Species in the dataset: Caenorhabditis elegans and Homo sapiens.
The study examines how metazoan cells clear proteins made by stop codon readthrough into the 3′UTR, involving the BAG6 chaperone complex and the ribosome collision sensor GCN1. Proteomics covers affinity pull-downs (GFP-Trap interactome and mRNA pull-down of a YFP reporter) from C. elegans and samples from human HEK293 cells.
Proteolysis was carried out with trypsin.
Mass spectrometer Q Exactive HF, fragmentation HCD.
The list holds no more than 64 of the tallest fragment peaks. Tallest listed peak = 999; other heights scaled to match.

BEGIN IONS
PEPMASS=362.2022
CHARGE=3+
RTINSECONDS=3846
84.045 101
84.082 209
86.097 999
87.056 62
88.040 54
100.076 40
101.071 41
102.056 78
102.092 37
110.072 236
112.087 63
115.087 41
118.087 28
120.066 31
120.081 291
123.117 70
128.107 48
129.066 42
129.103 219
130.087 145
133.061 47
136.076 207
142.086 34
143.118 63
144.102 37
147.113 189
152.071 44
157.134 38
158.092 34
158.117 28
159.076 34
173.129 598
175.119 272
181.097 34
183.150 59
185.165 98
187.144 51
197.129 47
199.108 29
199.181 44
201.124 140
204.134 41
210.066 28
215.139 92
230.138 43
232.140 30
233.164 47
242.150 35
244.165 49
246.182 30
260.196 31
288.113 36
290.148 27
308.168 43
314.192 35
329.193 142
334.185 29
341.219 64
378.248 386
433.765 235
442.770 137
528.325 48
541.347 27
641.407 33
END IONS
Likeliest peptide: TGTHFVIPGR, very high
Mass error: +2.1 ppm
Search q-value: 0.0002
Protein: Mitochondrial transcription termination factor family protein (mter-4, Q7YTL5)
Position in protein: 47-56
Organism: Caenorhabditis elegans
Residues whose order the peaks leave open: T1-G2, T3-F5, V6-I7
Labelled peaks:
ion	m/z
L/I immonium	86.097
F immonium	120.081
y1	175.119
H immonium	110.072
y3	329.193
R-NH3 immonium	112.087
b2	159.076
y1-NH3	158.092
y2	232.140
y5	541.347